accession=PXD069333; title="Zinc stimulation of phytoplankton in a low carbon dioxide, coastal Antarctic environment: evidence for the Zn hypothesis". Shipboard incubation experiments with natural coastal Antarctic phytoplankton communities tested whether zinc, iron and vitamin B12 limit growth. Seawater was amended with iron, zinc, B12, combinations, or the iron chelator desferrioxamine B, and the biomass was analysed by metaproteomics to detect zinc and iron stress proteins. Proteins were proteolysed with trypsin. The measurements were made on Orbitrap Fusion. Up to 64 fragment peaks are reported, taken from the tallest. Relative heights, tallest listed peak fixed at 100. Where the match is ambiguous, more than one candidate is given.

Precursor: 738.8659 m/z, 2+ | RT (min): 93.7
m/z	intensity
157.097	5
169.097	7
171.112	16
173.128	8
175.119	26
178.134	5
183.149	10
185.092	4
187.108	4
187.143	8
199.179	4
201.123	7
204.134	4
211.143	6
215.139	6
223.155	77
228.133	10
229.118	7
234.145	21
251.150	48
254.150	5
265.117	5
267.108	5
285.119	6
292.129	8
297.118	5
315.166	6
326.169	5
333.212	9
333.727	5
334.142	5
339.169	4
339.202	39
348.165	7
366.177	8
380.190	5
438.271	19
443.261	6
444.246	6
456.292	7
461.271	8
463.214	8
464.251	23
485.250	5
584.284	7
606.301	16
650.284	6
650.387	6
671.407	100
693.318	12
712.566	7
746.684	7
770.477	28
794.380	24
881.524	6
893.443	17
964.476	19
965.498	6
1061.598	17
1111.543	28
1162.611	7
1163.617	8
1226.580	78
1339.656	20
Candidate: HIDFALSSPYGGGR (confident)
PTMs: none; Formula: C66H97N19O20; Error: +1.0 ppm; Bonds covered: 8 of 13; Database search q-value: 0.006; Measured neutral mass: 1475.717 Da
Annotation: 175.119 [y1] | 223.155 [a2] | 251.150 [b2] | 334.142 [int(DFA)] | 348.165 [b3-H2O] | 366.177 [b3] | 584.284 [b5] | 606.301 [y6] | 693.318 [y7] | 893.443 [y9] | 964.476 [y10] | 1111.543 [y11] | 1226.580 [y12] | 1339.656 [y13]